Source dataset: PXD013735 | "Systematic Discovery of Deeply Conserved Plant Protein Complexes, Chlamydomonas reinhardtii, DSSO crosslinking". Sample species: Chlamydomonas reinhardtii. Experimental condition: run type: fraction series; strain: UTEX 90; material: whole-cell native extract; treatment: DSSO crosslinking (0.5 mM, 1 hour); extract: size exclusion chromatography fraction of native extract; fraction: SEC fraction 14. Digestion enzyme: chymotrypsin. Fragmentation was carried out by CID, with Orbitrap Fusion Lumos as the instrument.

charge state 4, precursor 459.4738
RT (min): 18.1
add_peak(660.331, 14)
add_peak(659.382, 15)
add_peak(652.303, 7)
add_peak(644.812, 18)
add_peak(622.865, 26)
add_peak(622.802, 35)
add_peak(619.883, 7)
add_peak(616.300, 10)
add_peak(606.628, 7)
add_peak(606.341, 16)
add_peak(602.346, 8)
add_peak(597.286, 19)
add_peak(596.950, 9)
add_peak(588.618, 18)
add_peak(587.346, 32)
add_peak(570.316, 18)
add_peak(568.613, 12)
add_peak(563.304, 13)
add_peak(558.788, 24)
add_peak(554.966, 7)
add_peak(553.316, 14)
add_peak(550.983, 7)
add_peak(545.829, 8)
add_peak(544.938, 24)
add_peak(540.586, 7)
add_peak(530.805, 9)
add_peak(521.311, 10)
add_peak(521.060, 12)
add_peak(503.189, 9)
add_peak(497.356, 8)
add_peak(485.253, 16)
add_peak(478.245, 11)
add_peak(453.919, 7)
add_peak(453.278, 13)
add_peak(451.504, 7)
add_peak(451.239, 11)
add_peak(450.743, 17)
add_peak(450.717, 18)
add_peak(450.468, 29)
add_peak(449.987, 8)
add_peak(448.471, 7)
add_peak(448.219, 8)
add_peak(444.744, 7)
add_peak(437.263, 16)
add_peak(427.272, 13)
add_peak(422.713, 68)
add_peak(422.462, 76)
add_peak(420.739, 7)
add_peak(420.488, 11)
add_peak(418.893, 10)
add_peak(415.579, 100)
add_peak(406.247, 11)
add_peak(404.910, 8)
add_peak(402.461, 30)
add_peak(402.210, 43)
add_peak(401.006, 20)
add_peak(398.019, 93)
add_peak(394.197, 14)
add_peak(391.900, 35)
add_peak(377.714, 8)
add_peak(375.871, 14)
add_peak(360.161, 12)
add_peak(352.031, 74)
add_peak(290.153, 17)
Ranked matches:
#1 AMRSTGDFSKQSTKQY	0.90
Monoisotopic mass: 1833.8679 Da
Backbone bonds with an ion: 6 of 15
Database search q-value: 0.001
From protein: FAD-binding domain-containing protein (CHLRE_16g690431v5, A8JAG1)
Taxon: Chlamydomonas reinhardtii
Measured neutral mass: 1833.866 Da
Order not fixed by the main ion series: R3-T5, S9-Y16
What each peak is:
544.938 y14+++
558.788 y9++
588.618 y15+++
644.812 y11++
485.253 y8++
360.161 b7++
616.300 y10++